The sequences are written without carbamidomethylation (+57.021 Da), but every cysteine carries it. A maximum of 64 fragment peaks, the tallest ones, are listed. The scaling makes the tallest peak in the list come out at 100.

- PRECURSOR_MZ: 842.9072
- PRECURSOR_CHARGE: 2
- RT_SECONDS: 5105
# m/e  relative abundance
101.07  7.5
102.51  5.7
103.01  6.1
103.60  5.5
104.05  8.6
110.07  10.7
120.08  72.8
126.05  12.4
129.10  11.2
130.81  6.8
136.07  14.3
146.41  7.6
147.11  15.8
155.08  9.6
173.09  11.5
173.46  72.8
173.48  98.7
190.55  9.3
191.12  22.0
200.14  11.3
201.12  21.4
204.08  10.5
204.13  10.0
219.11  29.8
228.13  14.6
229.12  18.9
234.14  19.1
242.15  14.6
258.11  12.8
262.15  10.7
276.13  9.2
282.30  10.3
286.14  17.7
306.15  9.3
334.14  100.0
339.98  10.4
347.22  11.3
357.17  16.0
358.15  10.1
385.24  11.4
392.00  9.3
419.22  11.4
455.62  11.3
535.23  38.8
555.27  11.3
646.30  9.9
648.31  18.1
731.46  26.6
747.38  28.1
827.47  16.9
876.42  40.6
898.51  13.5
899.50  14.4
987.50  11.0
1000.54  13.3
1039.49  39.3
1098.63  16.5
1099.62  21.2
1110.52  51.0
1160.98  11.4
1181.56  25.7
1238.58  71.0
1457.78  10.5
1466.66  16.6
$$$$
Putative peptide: FADLGAAYEVLSDEGK
Estimated confidence: secure, 99%
Modifications: none
Precursor error: +0.4 ppm
Bonds covered: 12 of 15
From protein: DnaJ homolog subfamily B member 11 (ROHU_018676, A0A498NEV1)
Position in protein: 64-79
Precursor neutral mass: 1683.800 Da
Order taken from the database: F1-A2, S12-E14
Ions assigned:
147.11  y1+
204.13  y2+
535.23  y5+
648.31  y6+
747.38  y7+
876.42  y8+
1039.49  y9+
1110.52  y10+
1181.56  y11+
1238.58  y12+
219.11  b2+
334.14  b3+
129.10  y1-H2O+
191.12  a2+
201.12  int. LS
229.12  int. DL
242.15  int. LGA
286.14  int. DLG
357.17  int. ADLG
120.08  immonium F
136.07  immonium Y

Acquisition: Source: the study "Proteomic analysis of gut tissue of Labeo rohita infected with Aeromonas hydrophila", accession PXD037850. Source organism: Labeo rohita. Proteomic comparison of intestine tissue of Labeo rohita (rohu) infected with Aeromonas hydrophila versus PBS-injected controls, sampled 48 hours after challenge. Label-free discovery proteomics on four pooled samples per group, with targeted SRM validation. Conditions of this sample: material: intestine tissue; treatment: vehicle (PBS injection); time: 48 hours post infection. The protein sample was treated with trypsin for digestion. Data were collected with HCD fragmentation on Orbitrap Fusion.